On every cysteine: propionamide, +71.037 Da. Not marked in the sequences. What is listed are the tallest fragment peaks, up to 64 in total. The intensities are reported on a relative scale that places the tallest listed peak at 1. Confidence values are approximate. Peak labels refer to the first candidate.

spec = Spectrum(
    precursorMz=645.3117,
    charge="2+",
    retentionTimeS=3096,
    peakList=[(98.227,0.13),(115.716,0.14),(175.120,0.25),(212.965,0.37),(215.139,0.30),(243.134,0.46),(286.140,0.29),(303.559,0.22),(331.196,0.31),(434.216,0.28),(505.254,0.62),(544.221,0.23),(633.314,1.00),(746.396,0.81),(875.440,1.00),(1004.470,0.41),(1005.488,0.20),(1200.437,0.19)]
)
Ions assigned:
- 175.120: y1
- 215.139: internal LE-CO
- 243.134: internal LE
- 286.140: b3
- 434.216: y3
- 505.254: y4
- 544.221: b5
- 633.314: y5
- 746.396: y6
- 875.440: y7
- 1004.470: y8
Sequence: GDLEELQAQMR
Assignment confidence: high
Mods: none
Precursor error: +0.5 ppm
Matched intensity: 78%
Cleavages seen: 7 of 10
From protein: Outer mitochondrial membrane lipid metabolism regulator OPA3 (OPA3, G3MYY7)
Order not fixed by the main ion series: G1-L3, Q9-M10

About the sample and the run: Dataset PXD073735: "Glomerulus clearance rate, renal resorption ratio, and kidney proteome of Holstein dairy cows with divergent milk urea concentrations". Species: Bos taurus. Conditions of this sample: strain: German Holstein; material: kidney cortex and medulla; medium: total mixed ration, 15% crude protein. Cleavage enzyme: trypsin. The instrument in this experiment was Q Exactive HF.